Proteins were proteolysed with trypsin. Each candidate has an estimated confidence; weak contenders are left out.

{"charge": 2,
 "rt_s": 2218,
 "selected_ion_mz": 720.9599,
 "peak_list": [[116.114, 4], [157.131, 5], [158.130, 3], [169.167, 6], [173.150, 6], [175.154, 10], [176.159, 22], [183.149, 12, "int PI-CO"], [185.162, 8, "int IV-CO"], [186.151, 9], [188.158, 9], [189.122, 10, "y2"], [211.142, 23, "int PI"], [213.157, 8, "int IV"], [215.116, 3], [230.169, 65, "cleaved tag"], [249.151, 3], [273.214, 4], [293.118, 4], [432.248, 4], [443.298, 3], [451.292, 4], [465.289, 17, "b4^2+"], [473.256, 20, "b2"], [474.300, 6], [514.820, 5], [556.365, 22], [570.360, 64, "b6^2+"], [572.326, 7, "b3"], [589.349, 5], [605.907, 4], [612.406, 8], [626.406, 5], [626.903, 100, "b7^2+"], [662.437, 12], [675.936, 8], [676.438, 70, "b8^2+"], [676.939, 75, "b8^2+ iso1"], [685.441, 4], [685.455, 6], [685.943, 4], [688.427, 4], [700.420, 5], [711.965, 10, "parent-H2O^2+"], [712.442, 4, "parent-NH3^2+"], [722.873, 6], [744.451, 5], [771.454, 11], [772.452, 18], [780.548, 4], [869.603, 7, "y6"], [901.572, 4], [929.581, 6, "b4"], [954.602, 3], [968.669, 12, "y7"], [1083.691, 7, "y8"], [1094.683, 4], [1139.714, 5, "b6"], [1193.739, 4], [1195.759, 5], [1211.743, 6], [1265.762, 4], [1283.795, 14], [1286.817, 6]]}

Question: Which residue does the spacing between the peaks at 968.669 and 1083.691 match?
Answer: Observed 115.022, residue mass 115.027, matched to aspartate (D).

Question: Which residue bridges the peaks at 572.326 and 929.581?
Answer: The two peaks differ by 357.255; this matches lysine (K) with a TMT 6/10/11-plex tag, residue mass 357.258.

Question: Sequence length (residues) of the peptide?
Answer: Peptide length = 9 residues.

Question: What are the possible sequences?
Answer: [TMT6plex]-QDVK[TMT6plex]PIIVA, 0.99

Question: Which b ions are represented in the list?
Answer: b2, b3, b4, b6, b7 and b8.

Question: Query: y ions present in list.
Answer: y2, y6, y7 and y8.